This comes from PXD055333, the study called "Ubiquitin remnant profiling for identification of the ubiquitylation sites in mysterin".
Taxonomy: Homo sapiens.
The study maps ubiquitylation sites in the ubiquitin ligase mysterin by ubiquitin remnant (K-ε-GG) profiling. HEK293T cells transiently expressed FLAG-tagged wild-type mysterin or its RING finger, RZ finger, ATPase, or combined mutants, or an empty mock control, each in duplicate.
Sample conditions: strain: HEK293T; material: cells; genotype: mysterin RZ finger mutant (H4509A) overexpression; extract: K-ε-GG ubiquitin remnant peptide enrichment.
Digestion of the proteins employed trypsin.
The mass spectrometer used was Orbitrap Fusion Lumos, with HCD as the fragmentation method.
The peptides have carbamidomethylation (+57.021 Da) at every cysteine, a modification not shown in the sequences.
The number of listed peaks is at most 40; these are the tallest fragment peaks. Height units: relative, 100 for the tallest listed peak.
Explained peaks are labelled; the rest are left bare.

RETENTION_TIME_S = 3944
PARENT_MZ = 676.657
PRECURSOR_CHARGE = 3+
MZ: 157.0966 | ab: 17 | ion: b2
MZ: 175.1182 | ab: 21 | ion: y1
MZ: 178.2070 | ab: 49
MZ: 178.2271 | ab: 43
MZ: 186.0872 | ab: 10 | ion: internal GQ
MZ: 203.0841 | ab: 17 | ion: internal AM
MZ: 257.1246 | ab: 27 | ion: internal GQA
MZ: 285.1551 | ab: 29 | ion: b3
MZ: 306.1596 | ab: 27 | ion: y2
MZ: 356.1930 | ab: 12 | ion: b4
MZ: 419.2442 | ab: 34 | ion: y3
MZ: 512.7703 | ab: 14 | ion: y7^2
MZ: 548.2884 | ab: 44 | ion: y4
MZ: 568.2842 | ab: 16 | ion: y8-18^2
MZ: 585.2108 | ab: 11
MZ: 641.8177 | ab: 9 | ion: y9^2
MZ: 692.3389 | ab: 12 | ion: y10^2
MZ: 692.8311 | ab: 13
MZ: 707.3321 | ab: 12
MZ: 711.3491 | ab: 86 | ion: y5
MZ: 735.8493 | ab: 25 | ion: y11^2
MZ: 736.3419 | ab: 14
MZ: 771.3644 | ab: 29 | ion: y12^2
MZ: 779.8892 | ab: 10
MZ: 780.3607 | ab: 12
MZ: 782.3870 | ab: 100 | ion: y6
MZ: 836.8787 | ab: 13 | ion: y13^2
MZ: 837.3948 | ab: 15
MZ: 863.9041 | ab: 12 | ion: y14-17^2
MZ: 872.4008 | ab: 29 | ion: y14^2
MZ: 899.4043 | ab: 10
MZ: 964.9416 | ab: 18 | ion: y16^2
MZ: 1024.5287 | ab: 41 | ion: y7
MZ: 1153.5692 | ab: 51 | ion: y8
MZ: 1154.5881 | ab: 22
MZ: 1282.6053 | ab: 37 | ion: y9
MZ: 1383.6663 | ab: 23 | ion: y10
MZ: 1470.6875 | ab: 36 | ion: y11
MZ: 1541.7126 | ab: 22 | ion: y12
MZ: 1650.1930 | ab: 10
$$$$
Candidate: VGQAMASTEEK[+114.0429]AYEIMR (0.99)
Elemental formula: C84H138N24O30S2; Calculated monoisotopic mass: 2026.9452 Da; Matched intensity: 79%; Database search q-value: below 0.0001; Protein match: Dolichyl-diphosphooligosaccharide--protein glycosyltransferase subunit STT3A (STT3A, P46977); Taxon: Homo sapiens